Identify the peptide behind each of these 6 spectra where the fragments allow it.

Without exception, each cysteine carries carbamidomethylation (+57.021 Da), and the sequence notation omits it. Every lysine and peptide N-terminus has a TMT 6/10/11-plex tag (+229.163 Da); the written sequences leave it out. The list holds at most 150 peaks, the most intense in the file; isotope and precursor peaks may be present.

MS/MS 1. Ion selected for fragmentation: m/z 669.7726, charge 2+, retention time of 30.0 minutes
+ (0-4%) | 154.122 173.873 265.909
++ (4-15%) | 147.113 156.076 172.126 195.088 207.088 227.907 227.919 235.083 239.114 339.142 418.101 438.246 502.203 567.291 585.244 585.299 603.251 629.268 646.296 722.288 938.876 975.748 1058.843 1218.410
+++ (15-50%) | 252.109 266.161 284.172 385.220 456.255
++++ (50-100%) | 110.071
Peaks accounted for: no assignments
Top hit: no peptide assigned

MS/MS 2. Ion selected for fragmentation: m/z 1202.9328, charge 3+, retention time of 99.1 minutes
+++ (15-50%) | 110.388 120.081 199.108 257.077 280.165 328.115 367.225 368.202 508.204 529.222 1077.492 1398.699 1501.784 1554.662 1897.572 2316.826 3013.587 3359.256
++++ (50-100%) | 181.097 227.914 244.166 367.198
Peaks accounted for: no assignments
Top hit: no confident match

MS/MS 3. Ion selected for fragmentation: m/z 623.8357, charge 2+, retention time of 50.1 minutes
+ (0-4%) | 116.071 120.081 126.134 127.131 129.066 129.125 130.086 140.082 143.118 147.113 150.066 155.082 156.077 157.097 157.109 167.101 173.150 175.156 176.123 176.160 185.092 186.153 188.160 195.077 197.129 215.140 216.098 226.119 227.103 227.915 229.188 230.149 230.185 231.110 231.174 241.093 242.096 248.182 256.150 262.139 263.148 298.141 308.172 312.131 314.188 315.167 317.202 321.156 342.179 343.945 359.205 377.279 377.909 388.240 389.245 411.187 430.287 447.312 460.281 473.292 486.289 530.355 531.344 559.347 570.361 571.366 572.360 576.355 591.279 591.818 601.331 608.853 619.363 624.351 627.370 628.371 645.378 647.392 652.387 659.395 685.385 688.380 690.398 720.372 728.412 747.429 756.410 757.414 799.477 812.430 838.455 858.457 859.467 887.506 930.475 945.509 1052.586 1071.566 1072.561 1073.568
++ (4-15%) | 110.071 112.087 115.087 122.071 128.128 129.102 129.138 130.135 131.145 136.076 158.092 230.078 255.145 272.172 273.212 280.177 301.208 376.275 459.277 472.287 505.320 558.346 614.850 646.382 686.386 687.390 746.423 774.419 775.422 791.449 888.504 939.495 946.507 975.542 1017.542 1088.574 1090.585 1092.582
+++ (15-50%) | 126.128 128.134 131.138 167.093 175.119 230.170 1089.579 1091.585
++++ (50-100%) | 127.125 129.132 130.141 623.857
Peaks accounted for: 175.119 y1+, 930.475 y7+, 317.202 b1+, 430.287 b2+, 659.395 b4+, 746.423 b5+, 157.109 y1-H2O+, 158.092 y1-NH3+, 321.156 y2-NH3+, 728.412 b5-H2O+, 112.087 imm. R-NH3, 136.076 imm. Y, 230.170 intact tag, 126.128 reporter ion, 126.134 reporter ion, 127.125 reporter ion, 127.131 reporter ion, 128.128 reporter ion, 128.134 reporter ion, 129.125 reporter ion, 129.132 reporter ion, 129.138 reporter ion, 130.135 reporter ion, 130.141 reporter ion, 131.138 reporter ion, 131.145 reporter ion, 176.123 y1+ iso1, 231.174 intact tag iso1, 747.429 b5+ iso1
Top hit: SITQSYYR (likely)

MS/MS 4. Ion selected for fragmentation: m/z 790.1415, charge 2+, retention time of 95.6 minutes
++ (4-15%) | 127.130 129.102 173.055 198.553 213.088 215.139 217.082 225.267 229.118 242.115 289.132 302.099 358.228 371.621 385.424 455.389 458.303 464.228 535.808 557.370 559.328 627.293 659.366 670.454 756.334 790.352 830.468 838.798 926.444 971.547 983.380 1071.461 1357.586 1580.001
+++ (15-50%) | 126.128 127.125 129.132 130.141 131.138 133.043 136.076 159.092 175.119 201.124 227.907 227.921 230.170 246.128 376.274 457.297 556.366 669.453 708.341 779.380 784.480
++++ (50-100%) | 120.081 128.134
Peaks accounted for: no assignments
Top hit: no confident match

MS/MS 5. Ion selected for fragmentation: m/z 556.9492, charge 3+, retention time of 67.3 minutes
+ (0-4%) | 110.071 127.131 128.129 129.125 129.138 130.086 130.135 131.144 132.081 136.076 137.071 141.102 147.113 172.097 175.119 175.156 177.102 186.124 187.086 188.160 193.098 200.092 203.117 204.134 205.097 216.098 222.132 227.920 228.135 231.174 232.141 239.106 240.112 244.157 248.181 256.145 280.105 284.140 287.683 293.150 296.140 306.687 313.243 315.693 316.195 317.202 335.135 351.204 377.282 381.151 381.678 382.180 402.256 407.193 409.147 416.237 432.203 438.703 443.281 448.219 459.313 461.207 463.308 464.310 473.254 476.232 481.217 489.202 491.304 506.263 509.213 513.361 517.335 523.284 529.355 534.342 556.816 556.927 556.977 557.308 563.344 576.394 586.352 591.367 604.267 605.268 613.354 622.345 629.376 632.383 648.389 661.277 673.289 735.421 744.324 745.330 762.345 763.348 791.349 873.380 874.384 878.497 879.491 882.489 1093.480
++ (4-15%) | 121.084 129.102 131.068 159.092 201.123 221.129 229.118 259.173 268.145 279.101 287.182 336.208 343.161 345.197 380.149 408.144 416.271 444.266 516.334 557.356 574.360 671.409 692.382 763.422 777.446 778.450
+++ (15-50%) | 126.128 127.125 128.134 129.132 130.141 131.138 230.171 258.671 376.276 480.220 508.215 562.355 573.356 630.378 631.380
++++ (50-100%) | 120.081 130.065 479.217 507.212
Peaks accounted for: no assignments
Top hit: unassigned

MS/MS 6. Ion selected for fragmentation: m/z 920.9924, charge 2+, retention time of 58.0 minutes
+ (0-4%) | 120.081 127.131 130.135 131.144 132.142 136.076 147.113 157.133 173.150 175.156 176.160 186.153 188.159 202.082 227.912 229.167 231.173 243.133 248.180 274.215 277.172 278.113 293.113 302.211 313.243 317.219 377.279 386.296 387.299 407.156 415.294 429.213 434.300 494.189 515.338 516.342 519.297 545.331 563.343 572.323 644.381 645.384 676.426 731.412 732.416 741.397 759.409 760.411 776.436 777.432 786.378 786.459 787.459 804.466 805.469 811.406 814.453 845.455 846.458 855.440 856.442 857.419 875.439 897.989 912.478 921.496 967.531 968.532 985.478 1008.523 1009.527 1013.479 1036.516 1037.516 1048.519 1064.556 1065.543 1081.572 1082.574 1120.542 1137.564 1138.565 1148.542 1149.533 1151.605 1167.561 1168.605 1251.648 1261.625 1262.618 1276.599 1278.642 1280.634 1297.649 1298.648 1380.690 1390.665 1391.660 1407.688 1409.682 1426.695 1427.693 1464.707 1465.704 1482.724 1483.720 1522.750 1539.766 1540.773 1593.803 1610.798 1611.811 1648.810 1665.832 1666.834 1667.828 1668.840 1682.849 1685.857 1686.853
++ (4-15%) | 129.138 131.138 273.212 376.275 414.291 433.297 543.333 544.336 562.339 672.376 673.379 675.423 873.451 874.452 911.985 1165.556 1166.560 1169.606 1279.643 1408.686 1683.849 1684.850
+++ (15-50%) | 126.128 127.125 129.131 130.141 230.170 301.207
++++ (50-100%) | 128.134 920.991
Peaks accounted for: 376.275 y1+, 433.297 y2+, 562.339 y3+, 675.423 y4+, 804.466 y5+, 967.531 y6+, 1081.572 y7+, 1168.605 y8+, 1297.649 y9+, 1426.695 y10+, 1539.766 y11+, 301.207 b1+, 414.291 b2+, 543.333 b3+, 672.376 b4+, 759.409 b5+, 873.451 b6+, 1036.516 b7+, 1165.556 b8+, 1278.642 b9+, 1407.688 b10+, 1464.707 b11+, 786.459 y5-H2O+, 1279.643 y9-H2O+, 1408.686 y10-H2O+, 1522.750 y11-NH3+, 741.397 b5-H2O+, 855.440 b6-H2O+, 1261.625 b9-NH3+, 1390.665 b10-NH3+, 273.212 a1+, 386.296 a2+, 515.338 a3+, 644.381 a4+, 731.412 a5+, 845.455 a6+, 1008.523 a7+, 1137.564 a8+, 911.985 p-NH3++, 202.082 int SN, 243.133 int LE, 278.113 int NY, 293.113 int YE, 407.156 int NYE, 494.189 int ESNY, 136.076 imm. Y, 230.170 intact tag, 126.128 reporter ion, 127.125 reporter ion, 127.131 reporter ion, 128.134 reporter ion, 129.131 reporter ion, 129.138 reporter ion, 130.135 reporter ion, 130.141 reporter ion, 131.138 reporter ion, 131.144 reporter ion, 132.142 reporter ion iso1, 231.173 intact tag iso1, 274.215 a1+ iso1, 302.211 b1+ iso1, 377.279 y1+ iso1, 387.299 a2+ iso1, 415.294 b2+ iso1, 434.300 y2+ iso1, 516.342 a3+ iso1, 544.336 b3+ iso1, 563.343 y3+ iso1, 645.384 a4+ iso1, 673.379 b4+ iso1, 676.426 y4+ iso1, 732.416 a5+ iso1, 760.411 b5+ iso1, 787.459 y5-H2O+ iso1, 805.469 y5+ iso1, 846.458 a6+ iso1, 856.442 b6-H2O+ iso1, 874.452 b6+ iso1, 968.532 y6+ iso1, 1009.527 a7+ iso1, 1037.516 b7+ iso1, 1082.574 y7+ iso1, 1138.565 a8+ iso1, 1166.560 b8+ iso1, 1167.561 b8+ iso2, 1169.606 y8+ iso1, 1262.618 b9-NH3+ iso1, 1298.648 y9+ iso1, 1391.660 b10-NH3+ iso1, 1409.682 y10-H2O+ iso1, 1427.693 y10+ iso1, 1465.704 b11+ iso1, 1540.773 y11+ iso1
Top hit: ALEESNYELEGK via the M+1 peak (probable)

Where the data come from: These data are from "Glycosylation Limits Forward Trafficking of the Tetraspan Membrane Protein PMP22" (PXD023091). Biological source: Homo sapiens. Sample conditions: strain: HEK293; material: cell lysate; treatment: anti-myc co-immunoprecipitation (PMP22 bait); extract: anti-myc immunoprecipitate; method: TMT 6-plex, MudPIT LC-MS/MS. The digesting enzyme was trypsin. Tandem mass spectra were obtained by HCD.